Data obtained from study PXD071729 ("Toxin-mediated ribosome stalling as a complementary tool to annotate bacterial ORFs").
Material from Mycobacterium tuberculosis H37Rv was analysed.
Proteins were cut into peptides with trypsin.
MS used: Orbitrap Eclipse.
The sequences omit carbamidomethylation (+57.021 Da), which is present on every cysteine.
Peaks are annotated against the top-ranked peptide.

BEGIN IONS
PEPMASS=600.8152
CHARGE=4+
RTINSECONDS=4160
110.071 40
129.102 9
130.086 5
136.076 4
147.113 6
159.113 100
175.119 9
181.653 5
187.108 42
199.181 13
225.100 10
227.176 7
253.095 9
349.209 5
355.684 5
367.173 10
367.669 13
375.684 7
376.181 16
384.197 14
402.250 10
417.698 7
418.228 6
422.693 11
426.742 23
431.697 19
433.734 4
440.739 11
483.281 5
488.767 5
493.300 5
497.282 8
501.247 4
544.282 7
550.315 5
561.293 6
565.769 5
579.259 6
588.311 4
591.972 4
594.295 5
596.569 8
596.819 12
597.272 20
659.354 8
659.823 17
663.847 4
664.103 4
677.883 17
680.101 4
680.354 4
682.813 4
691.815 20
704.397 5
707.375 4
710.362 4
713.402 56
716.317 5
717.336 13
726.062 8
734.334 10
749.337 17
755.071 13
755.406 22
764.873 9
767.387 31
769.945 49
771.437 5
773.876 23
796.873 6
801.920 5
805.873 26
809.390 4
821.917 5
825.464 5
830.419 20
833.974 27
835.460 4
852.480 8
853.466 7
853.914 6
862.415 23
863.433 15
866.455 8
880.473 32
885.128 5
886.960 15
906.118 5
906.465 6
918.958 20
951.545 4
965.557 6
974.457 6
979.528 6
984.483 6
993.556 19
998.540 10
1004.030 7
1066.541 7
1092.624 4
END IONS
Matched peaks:
110.071,imm(H)
175.119,y1
225.100,b2
367.669,b7^2
402.250,y4
422.693,b8-H2O^2
431.697,b8^2
579.259,b6-H2O
588.311,y6
596.569,parent-NH3^4
596.819,parent-NH3^4 isotope
597.272,b6
659.354,y7
677.883,y13^2
704.397,y14-H2O^2
713.402,y14^2
716.317,b7-H2O
726.062,y21^3
734.334,b7
755.071,y22^3
755.406,y8-NH3
769.945,y15^2
825.464,y16-NH3^2
833.974,y16^2
998.540,y10
Match: HSGLSDHQIASLRPELAGEAGVR (99%)
PTMs: none | Elemental formula: C101H166N34O34 | Error: +0.5 ppm | Cleavages seen: 12 of 22 | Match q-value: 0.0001 | Protein match: Carbamoyl phosphate synthase large chain (carB, P9WPK3) | Position in protein: 494-516